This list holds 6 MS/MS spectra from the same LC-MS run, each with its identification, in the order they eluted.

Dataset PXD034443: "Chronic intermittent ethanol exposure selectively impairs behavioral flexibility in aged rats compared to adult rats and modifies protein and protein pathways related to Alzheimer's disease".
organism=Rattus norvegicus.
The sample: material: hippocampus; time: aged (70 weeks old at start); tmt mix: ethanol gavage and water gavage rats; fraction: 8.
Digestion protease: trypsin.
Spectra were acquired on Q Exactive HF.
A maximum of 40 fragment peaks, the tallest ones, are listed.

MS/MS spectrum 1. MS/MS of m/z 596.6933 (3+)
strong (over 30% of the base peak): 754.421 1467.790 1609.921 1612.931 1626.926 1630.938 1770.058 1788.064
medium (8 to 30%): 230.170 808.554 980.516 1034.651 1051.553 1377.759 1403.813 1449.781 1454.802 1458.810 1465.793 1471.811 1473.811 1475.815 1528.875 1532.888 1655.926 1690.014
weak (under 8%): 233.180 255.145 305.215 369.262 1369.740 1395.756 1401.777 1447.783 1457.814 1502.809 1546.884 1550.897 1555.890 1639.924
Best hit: (+304.21)-K(+304.21)APEPSQGLPR
Match probability: 0.90
Intensity explained: 24% | Cleavages seen: 4 of 10 | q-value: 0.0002
Peaks accounted for: y2-NH3 = 255.145, whole tag = 305.215, b1^2+ = 369.262, y7 = 754.421, b2 = 808.554, y9 = 980.516, b4 = 1034.651, y10 = 1051.553, b8 = 1403.813, prec = 1788.064

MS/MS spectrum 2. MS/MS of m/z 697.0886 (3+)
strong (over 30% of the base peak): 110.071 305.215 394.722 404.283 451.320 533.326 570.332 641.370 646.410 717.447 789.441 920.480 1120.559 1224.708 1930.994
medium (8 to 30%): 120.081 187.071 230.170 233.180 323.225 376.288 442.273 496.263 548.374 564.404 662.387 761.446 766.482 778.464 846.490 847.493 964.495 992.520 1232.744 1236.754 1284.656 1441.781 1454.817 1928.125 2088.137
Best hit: (+304.21)-K(+304.21)TQEEVMALK(+304.21)
Match probability: 0.90
Intensity explained: 14% | Cleavages seen: 5 of 9 | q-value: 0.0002
Peaks accounted for: whole tag = 305.215, y1 = 451.320, y2 = 564.404, b6^2+ = 662.387, y4 = 766.482, b5 = 1224.708, b7 = 1454.817

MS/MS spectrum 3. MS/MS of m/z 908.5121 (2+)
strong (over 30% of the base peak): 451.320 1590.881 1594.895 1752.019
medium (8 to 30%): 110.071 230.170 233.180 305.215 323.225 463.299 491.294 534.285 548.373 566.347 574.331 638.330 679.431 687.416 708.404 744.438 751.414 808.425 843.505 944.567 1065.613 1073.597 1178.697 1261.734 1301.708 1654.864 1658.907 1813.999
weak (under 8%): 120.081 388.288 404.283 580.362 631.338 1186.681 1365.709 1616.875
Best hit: (+304.21)-WM(+15.99)IGVTEIDK(+304.21)
Match probability: 0.99
Intensity explained: 43% | Cleavages seen: 6 of 9 | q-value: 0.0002
Peaks accounted for: whole tag = 305.215, y1 = 451.320, a1 = 463.299, b1 = 491.294, y2 = 566.347, b2-CH4SO = 574.331, b2 = 638.330, y3 = 679.431, b3-CH4SO = 687.416, b4-CH4SO = 744.438, b3 = 751.414, b5-CH4SO = 843.505, y7 = 1065.613, b7-CH4SO = 1073.597, y8 = 1178.697, b8-CH4SO = 1186.681, y9-CH4SO = 1261.734, b9-CH4SO = 1301.708, b9 = 1365.709

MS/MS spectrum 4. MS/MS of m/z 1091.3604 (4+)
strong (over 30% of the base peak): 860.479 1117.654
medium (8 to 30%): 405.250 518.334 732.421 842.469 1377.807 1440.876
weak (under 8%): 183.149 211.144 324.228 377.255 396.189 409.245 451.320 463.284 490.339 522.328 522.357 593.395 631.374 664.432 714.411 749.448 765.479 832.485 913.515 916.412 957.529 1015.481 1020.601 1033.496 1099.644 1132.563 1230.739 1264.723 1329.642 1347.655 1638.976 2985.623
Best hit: (+304.21)-ASPATQPPPLLPPSNPGPDATVVGSAPTPLLPPSATAAAK(+304.21)
Match probability: 0.90
Intensity explained: 88% | Cleavages seen: 17 of 39 | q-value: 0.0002
Peaks accounted for: PL-CO internal = 183.149, PL internal = 211.144, PLL internal = 324.228, PPSN internal = 396.189, PPPL internal = 405.250, PTPL internal = 409.245, y1 = 451.320, b2 = 463.284, PPPLL internal = 518.334, PTPLL internal = 522.328, y2 = 522.357, y3 = 593.395, b4 = 631.374, y4 = 664.432, b5-H2O = 714.411, b5 = 732.421, y5 = 765.479, a6 = 832.485, b6-H2O = 842.469, b6 = 860.479, b7 = 957.529, y8 = 1020.601, y9-H2O = 1099.644, y9 = 1117.654, y10 = 1230.739, b10 = 1264.723, b11 = 1377.807, y12 = 1440.876, y14 = 1638.976, y29 = 2985.623

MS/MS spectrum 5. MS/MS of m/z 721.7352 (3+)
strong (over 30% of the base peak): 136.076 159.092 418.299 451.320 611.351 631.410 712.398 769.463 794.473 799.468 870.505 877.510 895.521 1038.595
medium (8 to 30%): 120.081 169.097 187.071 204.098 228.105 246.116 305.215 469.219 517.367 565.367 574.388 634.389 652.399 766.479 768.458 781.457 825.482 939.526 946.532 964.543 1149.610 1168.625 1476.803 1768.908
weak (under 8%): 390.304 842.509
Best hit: (+304.21)-LFSFAPAWNLTC(+57.02)K(+304.21)
Match probability: 0.99
Intensity explained: 52% | Cleavages seen: 11 of 12 | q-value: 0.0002
Peaks accounted for: imm(F) = 120.081, imm(W) = 159.092, AP internal = 169.097, whole tag = 305.215, a1 = 390.304, b1 = 418.299, y1 = 451.320, PAWN internal = 469.219, b2 = 565.367, y2 = 611.351, b3-H2O = 634.389, b3 = 652.399, y3 = 712.398, b4-H2O = 781.457, b4 = 799.468, y4 = 825.482, a5 = 842.509, b5 = 870.505, y5 = 939.526, b7 = 1038.595

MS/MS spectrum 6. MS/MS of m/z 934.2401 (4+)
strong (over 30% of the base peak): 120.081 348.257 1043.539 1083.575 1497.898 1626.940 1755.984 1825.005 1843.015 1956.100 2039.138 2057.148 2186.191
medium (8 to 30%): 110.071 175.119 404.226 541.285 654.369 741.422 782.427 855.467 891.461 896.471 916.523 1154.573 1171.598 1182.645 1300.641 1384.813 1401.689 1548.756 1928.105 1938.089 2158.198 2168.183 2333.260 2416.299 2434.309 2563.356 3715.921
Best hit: (+304.21)-LSLSVPRPETIEESLTEFTEQFNQLHTQR
Match probability: 0.99
Intensity explained: 84% | Cleavages seen: 18 of 28 | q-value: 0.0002
Peaks accounted for: imm(H) = 110.071, imm(F) = 120.081, y1 = 175.119, y3 = 404.226, y4 = 541.285, y5 = 654.369, y6 = 782.427, y7 = 896.471, y8 = 1043.539, y9-NH3 = 1154.573, y9 = 1171.598, y10 = 1300.641, b10 = 1384.813, y11 = 1401.689, b11 = 1497.898, y12 = 1548.756, b12 = 1626.940, b13 = 1755.984, b14-H2O = 1825.005, b14 = 1843.015, a15 = 1928.105, b15-H2O = 1938.089, b15 = 1956.100, b16-H2O = 2039.138, b16 = 2057.148, a17 = 2158.198, b17-H2O = 2168.183, b17 = 2186.191, b18 = 2333.260, b19-H2O = 2416.299, b19 = 2434.309, b20 = 2563.356